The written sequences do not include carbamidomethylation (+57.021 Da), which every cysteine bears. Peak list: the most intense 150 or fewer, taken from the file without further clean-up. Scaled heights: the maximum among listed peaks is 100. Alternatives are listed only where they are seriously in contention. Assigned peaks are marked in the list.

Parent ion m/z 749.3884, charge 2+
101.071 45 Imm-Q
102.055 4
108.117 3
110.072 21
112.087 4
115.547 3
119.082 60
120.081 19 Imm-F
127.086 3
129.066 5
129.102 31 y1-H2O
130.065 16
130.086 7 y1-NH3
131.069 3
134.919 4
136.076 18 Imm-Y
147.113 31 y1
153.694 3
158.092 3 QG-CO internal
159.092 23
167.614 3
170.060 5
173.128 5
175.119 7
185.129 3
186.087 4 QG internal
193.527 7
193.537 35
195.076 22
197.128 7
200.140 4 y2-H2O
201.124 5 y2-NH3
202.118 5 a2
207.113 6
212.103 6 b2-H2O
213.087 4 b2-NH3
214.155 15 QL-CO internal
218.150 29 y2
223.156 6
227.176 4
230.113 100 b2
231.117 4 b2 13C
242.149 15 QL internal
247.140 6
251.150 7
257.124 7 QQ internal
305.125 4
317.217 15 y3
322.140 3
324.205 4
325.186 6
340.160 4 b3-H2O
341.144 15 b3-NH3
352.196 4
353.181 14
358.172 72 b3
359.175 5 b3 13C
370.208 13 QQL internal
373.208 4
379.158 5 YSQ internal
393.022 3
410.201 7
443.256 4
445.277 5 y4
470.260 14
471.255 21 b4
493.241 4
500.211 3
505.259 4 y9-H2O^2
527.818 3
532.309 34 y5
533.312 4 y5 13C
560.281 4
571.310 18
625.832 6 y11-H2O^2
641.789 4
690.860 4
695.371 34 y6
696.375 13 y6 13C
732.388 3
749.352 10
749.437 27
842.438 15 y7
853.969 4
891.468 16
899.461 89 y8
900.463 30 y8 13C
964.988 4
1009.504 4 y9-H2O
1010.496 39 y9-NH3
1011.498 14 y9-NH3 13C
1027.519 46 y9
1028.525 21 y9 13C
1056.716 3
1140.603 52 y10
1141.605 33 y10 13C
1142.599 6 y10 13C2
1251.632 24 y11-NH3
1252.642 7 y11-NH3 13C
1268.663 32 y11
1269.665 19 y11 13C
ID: TQQLQGFYSQVAK (prob. 0.99)
Modified residues: none
Chemical formula: C67H104N18O21
Calculated monoisotopic mass: 1496.7623 Da
Precursor error: -0.1 ppm
Share of listed intensity explained: 70%
Cleavages seen: 11 of 12
Protein match: Inter-alpha-trypsin inhibitor heavy chain H1 (ITIH1, P19827)
Location: 465-477
Stretches of unproven order: T1-Q2

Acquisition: Sample organism: Homo sapiens. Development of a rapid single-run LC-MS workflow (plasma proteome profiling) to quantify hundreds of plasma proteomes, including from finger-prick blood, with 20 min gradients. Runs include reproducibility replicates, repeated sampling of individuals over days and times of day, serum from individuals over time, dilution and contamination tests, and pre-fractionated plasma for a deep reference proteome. Sample conditions: extract: depleted plasma, basic reversed-phase peptide fraction; fraction: 2. MS/MS fragmentation: HCD.